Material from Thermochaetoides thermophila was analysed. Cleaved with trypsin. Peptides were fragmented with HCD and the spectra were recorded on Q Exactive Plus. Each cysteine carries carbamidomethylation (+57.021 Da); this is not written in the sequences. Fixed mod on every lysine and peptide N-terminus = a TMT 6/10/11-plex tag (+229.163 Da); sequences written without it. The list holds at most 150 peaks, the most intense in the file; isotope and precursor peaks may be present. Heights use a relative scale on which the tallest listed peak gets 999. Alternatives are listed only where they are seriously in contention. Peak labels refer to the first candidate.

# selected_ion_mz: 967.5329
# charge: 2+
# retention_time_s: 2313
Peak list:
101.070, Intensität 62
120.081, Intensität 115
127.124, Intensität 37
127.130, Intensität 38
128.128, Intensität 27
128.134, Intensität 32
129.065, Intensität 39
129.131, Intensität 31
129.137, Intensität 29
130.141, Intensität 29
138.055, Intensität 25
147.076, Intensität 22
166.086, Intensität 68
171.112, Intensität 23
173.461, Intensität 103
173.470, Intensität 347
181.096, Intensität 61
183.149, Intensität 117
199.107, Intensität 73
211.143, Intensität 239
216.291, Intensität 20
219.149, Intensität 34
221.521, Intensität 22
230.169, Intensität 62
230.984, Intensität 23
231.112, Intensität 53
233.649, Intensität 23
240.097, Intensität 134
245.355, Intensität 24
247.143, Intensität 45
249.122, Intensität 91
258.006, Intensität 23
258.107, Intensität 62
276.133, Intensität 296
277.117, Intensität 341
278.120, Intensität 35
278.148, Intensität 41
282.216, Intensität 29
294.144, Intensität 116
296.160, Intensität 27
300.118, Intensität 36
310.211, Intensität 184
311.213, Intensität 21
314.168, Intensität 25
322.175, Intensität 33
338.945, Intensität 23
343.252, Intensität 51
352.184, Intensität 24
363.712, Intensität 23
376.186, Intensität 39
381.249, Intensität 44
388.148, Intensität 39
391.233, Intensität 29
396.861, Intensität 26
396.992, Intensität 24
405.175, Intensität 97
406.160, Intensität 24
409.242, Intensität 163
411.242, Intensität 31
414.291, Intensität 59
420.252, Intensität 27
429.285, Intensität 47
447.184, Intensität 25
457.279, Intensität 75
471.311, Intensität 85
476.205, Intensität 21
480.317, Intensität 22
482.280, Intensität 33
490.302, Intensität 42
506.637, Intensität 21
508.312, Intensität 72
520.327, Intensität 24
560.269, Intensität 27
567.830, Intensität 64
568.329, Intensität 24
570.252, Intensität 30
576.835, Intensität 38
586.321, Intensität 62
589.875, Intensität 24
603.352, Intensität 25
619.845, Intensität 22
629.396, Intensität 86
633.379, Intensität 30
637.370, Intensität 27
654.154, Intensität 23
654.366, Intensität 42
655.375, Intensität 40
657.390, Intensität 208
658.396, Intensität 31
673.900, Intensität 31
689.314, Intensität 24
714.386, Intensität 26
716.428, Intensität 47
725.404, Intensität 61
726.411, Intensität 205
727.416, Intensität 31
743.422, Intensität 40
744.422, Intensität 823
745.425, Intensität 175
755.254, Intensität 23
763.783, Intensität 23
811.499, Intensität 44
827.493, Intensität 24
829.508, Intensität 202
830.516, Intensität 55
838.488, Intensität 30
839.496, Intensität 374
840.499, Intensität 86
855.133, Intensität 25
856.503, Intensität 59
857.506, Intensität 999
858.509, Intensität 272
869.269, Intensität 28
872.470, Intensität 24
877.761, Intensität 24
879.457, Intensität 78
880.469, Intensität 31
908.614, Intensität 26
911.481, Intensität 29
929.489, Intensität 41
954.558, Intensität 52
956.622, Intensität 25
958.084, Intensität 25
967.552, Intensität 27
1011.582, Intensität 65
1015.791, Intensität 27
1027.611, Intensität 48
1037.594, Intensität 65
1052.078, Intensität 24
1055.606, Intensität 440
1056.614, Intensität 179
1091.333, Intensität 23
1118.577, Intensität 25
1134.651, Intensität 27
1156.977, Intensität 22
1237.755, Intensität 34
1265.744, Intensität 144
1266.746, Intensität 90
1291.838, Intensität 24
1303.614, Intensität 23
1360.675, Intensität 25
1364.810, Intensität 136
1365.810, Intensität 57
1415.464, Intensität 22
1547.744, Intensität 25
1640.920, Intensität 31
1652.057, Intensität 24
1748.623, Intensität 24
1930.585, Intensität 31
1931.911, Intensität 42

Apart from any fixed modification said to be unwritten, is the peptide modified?
No.

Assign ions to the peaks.
m/z 166.086: y(1)
m/z 294.144: y(2)
m/z 570.252: y(4)
m/z 879.457: y(7)
m/z 343.252: b(1)
m/z 414.291: b(2)
m/z 471.311: b(3)
m/z 657.390: b(4)
m/z 744.422: b(5)
m/z 857.506: b(6)
m/z 954.558: b(7)
m/z 1055.606: b(8)
m/z 1265.744: b(10)
m/z 1364.810: b(11)
m/z 1640.920: b(13)
m/z 276.133: y(2)-H2O
m/z 277.117: y(2)-NH3
m/z 405.175: y(3)-H2O
m/z 406.160: y(3)-NH3
m/z 726.411: b(5)-H2O
m/z 839.496: b(6)-H2O
m/z 1037.594: b(8)-H2O
m/z 1134.651: b(9)-H2O
m/z 629.396: a(4)
m/z 716.428: a(5)
m/z 829.508: a(6)
m/z 1027.611: a(8)
m/z 129.065: int. AG
m/z 171.112: int. PT-CO
m/z 181.096: int. PT-H2O
m/z 183.149: int. IP-CO
m/z 199.107: int. PT
m/z 211.143: int. IP
m/z 219.149: int. VF-CO
m/z 240.097: int. EQ-H2O
m/z 247.143: int. VF
m/z 258.107: int. EQ
m/z 278.148: int. PTP-H2O
m/z 296.160: int. PTP
m/z 310.211: int. PLV
m/z 376.186: int. VFE
m/z 409.242: int. IPTP
m/z 457.279: int. PLVF
m/z 508.312: int. PTPLV
m/z 586.321: int. PLVFE
m/z 655.375: int. PTPLVF
m/z 101.070: immonium Q
m/z 120.081: immonium F
m/z 230.169: cleaved tag
m/z 127.124: reporter ion
m/z 127.130: reporter ion
m/z 128.128: reporter ion
m/z 128.134: reporter ion
m/z 129.131: reporter ion
m/z 129.137: reporter ion
m/z 130.141: reporter ion
m/z 278.120: y(2)-NH3 13C
m/z 311.213: int. PLV 13C
m/z 658.396: b(4) 13C
m/z 727.416: b(5)-H2O 13C
m/z 745.425: b(5) 13C
m/z 830.516: a(6) 13C
m/z 840.499: b(6)-H2O 13C
m/z 858.509: b(6) 13C
m/z 880.469: y(7) 13C
m/z 1056.614: b(8) 13C
m/z 1266.746: b(10) 13C
m/z 1365.810: b(11) 13C

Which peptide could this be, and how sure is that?
IAGWSIPTPLVFEQF
ID confidence: 99%

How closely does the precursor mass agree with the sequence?
The error is -2.1 ppm relative to the theoretical m/z of 967.5349.

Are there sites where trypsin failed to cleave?
The peptide contains none.

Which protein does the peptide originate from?
2-oxoisovalerate dehydrogenase subunit beta, mitochondrial (CTHT_0041430, P9WF02, Chaetomium thermophilum), residues 378 to 392.